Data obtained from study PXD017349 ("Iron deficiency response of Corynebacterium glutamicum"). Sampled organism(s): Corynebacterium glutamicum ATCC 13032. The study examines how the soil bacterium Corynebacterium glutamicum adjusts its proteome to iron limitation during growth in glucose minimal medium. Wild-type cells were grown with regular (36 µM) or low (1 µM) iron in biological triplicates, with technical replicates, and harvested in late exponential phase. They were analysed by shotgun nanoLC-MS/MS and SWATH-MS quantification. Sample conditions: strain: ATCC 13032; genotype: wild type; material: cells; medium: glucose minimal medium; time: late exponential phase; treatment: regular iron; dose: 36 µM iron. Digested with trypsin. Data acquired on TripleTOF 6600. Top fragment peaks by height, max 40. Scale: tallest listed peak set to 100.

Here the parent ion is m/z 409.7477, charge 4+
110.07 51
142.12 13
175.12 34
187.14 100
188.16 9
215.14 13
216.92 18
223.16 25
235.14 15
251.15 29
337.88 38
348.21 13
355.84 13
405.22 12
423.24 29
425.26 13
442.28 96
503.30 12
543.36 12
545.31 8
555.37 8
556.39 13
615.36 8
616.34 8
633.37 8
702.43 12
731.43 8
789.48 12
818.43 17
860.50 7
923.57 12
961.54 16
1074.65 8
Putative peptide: TLPIHITAPHLPVAR (99%)
Chemical formula: C76H126N22O18
Mass error: -0.2 ppm
Intensity explained: 53%
Bonds covered: 8 of 14
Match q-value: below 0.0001
Protein: Transcriptional regulator (Cgl0010, Q8NUC9)
Residues: 8-22
Neutral mass: 1634.962 Da
Order taken from the database: T1-L2, P3-H5, P9-H10, P12-A14
Fragment matches: imm(H) = 110.07, a2 = 187.14, b2 = 215.14, internal HITA = 423.24, y4 = 442.28, y5 = 555.37, internal PHLPVA = 615.36, internal PIHITA = 633.37, b14(2+) = 731.43, y7 = 789.48, y8 = 860.50, y9 = 961.54, y10 = 1074.65